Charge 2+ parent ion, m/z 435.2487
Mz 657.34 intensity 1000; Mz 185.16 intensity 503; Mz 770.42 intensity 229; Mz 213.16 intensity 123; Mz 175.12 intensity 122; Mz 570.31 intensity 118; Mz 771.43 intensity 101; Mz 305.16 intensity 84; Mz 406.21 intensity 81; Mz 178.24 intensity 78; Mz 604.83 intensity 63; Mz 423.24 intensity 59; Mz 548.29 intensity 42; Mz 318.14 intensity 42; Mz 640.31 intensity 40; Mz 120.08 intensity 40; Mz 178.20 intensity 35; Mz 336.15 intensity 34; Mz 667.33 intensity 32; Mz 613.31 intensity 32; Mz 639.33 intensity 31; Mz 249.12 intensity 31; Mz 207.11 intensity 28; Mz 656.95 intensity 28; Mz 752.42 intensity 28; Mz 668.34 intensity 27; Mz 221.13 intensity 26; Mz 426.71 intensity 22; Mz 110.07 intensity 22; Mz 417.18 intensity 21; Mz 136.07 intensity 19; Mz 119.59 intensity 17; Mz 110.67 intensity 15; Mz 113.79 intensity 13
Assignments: 120.08 is Imm-F, 175.12 is y1+, 185.16 is a2+, 213.16 is b2+, 221.13 is internal FT-CO, 249.12 is internal FT, 305.16 is y2-NH3+, 318.14 is internal SFT-H2O, 336.15 is internal SFT, 406.21 is y3-NH3+, 423.24 is y3+, 570.31 is y4+, 639.33 is y5-H2O+, 640.31 is y5-NH3+, 657.34 is y5+, 752.42 is y6-H2O+, 770.42 is y6+
ID: VLSFTFR
Reliability: 99%
Modifications: none | Molecular formula: C42H64N10O10 | Precursor error: +2.5 ppm | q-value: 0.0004 | From protein: Uncharacterized protein (I4F81_005438, A0ACC3BYT9) | Protein positions: 260-266 | Precursor neutral mass: 868.483 Da | Residues the ladder does not order: T5-F6

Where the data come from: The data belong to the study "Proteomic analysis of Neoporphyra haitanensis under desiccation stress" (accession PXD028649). organism=Pyropia haitanensis. Recorded for this sample: material: thalli; treatment: desiccation to 5% relative water content. Protein cleavage by trypsin. Mass spectrometer Orbitrap Fusion Lumos, fragmentation HCD.